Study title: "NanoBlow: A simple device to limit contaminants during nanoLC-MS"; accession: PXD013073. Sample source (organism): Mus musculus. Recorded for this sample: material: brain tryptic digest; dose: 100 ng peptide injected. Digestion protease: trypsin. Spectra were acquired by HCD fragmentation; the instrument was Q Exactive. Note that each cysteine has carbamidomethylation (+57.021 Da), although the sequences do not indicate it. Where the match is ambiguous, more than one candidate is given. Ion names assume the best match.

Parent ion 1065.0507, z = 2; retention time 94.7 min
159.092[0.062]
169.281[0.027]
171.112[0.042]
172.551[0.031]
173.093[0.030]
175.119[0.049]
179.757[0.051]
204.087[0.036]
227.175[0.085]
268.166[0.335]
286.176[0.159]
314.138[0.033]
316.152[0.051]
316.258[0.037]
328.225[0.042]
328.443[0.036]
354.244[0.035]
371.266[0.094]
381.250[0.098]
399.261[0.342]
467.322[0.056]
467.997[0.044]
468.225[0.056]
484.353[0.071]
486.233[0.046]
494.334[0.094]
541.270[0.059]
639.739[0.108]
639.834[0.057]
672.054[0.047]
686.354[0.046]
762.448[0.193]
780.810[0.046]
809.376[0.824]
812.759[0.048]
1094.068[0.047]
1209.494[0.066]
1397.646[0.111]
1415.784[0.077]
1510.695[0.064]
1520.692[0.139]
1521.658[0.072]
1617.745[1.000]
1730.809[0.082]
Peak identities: {"y1 +R": 175.12, "y14": 1520.69, "y15 +P": 1617.75, "y15 2+": 809.38, "b2 +AT": 173.09, "b3 +L": 286.18, "b4 +L": 399.26, "b3-H2O": 268.17, "b4-H2O": 381.25, "b5-H2O": 494.33, "a4": 371.27, "internal LL": 227.18, "internal TLL": 328.23}
Proposed sequence: ATLLLPPTLMAASSEDDIDR, probable
Elemental formula: C91H153N23O33S; Precursor mass error: +6.9 ppm; Backbone bonds with an ion: 6 of 19; Protein: Phosphatase and actin regulator 1 (Phactr1, Q2M3X8); Location: 38-57; Protein's organism: Mus musculus; Observed mass: 2128.087 Da